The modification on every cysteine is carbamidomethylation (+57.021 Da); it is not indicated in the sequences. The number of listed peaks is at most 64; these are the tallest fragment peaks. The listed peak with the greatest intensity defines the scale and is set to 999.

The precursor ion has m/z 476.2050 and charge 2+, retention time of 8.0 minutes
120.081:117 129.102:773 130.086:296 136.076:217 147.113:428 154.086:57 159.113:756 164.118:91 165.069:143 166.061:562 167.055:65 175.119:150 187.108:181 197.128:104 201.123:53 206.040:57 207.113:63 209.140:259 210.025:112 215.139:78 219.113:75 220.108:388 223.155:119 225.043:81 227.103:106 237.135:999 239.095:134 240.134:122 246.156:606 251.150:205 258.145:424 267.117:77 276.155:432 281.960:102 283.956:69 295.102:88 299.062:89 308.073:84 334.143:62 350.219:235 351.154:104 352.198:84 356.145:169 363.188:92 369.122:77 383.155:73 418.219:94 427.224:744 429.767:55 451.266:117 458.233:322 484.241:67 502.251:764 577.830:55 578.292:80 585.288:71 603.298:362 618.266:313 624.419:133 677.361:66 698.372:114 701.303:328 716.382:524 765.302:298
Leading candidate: SVM[Oxidation]CPDAR
Conf.: 99%
Elemental formula: C36H62N12O14S2
Precursor mass error: +0.5 ppm
From protein: Progranulin (GRN, P28799)
Observed mass: 950.395 Da
Peak assignments:
| m/z | ion |
|---|---|
| 159.113 | a2 |
| 175.119 | y1 |
| 187.108 | b2 |
| 246.156 | y2 |
| 334.143 | b3 |
| 351.154 | y6-CH4SO++ |
| 383.155 | y6++ |
| 458.233 | y4 |
| 618.266 | y5 |
| 701.303 | y6-CH4SO |
| 765.302 | y6 |

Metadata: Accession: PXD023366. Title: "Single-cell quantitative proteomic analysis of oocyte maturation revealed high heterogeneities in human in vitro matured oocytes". The sample was prepared from Homo sapiens. Sample details: material: oocyte (single cell); time: metaphase II; treatment: in vitro maturation. enzyme=trypsin. MS2 spectra: HCD, acquired on Q Exactive HF.